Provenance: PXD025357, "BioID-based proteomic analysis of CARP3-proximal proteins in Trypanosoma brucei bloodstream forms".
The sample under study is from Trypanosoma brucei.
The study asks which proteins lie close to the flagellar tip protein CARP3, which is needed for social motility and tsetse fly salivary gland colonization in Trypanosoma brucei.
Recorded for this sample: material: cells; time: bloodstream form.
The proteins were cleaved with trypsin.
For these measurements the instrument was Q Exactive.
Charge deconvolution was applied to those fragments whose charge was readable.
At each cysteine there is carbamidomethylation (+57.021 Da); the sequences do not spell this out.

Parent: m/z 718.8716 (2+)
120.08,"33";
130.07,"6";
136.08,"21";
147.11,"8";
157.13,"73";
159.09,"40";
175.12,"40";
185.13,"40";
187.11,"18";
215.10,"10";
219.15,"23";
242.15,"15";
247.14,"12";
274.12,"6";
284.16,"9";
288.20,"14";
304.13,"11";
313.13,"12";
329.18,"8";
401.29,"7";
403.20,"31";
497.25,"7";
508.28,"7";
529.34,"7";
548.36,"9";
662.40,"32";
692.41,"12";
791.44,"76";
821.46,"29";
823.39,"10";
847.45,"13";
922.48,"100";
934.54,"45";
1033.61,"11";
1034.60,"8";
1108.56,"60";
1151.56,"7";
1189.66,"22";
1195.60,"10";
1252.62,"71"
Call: ALGSWMENFLLR (confident, 99%)
Modified residues: none; Formula: C66H101N17O17S; Calculated monoisotopic mass: 1435.7282 Da; Precursor mass error: +0.3 ppm; Intensity explained: 66%; Backbone bonds with an ion: 10 of 11; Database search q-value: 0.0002; Taxon: Trypanosoma brucei; Observed mass: 1435.729 Da
Annotated peaks: 120.08 -> immonium F, 157.13 -> a2, 159.09 -> immonium W, 175.12 -> y1, 185.13 -> b2, 242.15 -> b3, 274.12 -> SW internal, 288.20 -> y2, 329.18 -> b4, 401.29 -> y3, 497.25 -> b5-H2O, 548.36 -> y4, 662.40 -> y5, 791.44 -> y6, 922.48 -> y7, 1108.56 -> y8, 1195.60 -> y9, 1252.62 -> y10